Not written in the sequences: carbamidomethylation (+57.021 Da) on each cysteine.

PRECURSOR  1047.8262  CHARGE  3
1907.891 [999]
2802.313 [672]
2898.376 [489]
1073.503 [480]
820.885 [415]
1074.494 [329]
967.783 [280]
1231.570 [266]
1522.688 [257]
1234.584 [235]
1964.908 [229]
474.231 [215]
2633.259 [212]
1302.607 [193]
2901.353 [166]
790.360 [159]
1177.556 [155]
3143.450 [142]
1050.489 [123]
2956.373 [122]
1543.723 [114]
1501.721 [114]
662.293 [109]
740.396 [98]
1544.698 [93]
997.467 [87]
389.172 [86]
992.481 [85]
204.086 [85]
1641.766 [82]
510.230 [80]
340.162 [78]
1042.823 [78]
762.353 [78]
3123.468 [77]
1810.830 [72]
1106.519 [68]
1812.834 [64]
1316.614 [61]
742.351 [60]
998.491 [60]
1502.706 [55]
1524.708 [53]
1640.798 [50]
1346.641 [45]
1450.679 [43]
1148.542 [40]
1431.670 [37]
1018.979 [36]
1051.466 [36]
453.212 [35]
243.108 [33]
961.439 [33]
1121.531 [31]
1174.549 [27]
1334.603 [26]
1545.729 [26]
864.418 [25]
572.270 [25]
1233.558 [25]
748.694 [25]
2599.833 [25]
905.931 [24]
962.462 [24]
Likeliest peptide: GGAGPP(+15.99)GPEGGKGAAGPP(+15.99)GPP(+15.99)GAAGTP(+15.99)GLQGMP(+15.99)GER - 75%
Fragment annotation: 243.11: b4, 340.16: b5, 453.21: b6, 474.23: y4, 510.23: b7, 662.29: y6, 742.35: b19-H2O 2+, 790.36: y7, 820.89: y17 2+, 905.93: y19 2+, 961.44: b12-NH3, 1073.50: y10, 1106.52: b14, 1174.55: y11, 1177.56: b15, 1231.57: y12, 1234.58: b16, 1302.61: y13, 1316.61: y29 2+, 1334.60: b32 2+, 1501.72: b19, 1543.72: y16, 1810.83: y19, 1907.89: y20, 1964.91: y21, 2802.31: y31, 2956.37: y33

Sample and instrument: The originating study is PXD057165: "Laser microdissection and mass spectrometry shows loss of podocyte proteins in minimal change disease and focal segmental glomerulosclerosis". Sample organism: Homo sapiens. Conditions of this sample: material: kidney glomeruli (laser-microdissected, FFPE biopsy); clinical group: minimal change disease. Proteins were subjected to digestion with trypsin. Note that the instrument was Q Exactive.